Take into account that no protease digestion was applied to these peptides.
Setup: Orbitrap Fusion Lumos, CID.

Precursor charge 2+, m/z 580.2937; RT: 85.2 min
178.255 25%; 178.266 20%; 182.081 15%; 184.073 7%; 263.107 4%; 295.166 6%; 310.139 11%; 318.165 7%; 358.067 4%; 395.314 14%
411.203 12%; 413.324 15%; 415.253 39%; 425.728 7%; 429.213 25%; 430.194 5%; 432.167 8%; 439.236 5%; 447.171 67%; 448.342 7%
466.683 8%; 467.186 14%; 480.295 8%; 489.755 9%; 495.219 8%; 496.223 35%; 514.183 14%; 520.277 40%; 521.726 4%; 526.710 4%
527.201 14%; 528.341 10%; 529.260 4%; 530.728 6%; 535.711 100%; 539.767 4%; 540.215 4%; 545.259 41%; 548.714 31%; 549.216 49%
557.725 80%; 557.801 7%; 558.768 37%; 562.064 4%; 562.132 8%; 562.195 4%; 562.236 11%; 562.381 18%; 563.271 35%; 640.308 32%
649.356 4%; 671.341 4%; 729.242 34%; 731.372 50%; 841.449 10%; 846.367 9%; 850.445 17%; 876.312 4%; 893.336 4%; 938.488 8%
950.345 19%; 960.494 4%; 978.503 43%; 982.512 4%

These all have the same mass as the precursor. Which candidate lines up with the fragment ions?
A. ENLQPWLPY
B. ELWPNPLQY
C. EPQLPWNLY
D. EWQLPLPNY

Answer B: ELWPNPLQY.

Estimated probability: 0.99
Annotated peaks: y1+ 182.081, y2+ 310.139, b3-H2O+ 411.203, b3+ 429.213, y4+ 520.277, b5+ 640.308, y6+ 731.372, b7+ 850.445, b8-H2O+ 960.494, b8+ 978.503